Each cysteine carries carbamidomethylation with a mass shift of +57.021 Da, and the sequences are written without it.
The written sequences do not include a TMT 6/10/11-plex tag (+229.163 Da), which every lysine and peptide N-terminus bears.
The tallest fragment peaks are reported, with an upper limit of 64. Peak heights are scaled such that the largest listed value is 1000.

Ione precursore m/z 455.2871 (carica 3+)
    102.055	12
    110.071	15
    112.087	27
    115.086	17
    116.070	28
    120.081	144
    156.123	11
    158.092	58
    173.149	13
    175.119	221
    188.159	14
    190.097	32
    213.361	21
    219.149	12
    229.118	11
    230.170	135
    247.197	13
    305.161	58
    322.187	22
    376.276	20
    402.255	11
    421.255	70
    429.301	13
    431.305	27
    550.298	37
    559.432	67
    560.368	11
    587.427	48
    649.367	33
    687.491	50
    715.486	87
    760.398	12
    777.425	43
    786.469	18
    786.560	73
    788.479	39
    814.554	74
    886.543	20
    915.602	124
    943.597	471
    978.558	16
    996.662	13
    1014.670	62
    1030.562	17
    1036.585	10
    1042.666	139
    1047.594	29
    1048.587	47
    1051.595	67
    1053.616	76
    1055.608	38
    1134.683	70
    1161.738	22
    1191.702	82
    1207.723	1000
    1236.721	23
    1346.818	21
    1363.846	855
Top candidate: KQVEVFR 99%
Molecular formula: C57[13C]8H108N14[15N]2O15
Mass error: +0.4 ppm
Share of listed intensity explained: 61%
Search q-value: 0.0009
Protein match: Proteasome activator complex subunit 2 (PSME2, Q9UL46)
Location: 15-21
Species: Homo sapiens
Measured neutral mass: 1362.839 Da
Order not shown by the fragments: none
Ion assignments: {"y1": 175.12, "y2": 322.19, "y3": 421.26, "y4": 550.30, "y5": 649.37, "y6": 777.43, "b1": 587.43, "b2": 715.49, "b3": 814.55, "b4": 943.60, "b5": 1042.67, "y1-NH3": 158.09, "y2-NH3": 305.16, "y6-NH3": 760.40, "a1": 559.43, "a2": 687.49, "a3": 786.56, "a4": 915.60, "a5": 1014.67, "parent": 1363.85, "imm(E)": 102.06, "imm(R-NH3)": 112.09, "imm(F)": 120.08, "intact tag": 230.17}

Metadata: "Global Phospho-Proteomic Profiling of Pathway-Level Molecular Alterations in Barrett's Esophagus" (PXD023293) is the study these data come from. The origin of the sample is Homo sapiens. enzyme=trypsin. Spectra were acquired on Q Exactive HF-X. Peaks come from MaxQuant's processed lists, in which most multiply charged fragments are given as 1+.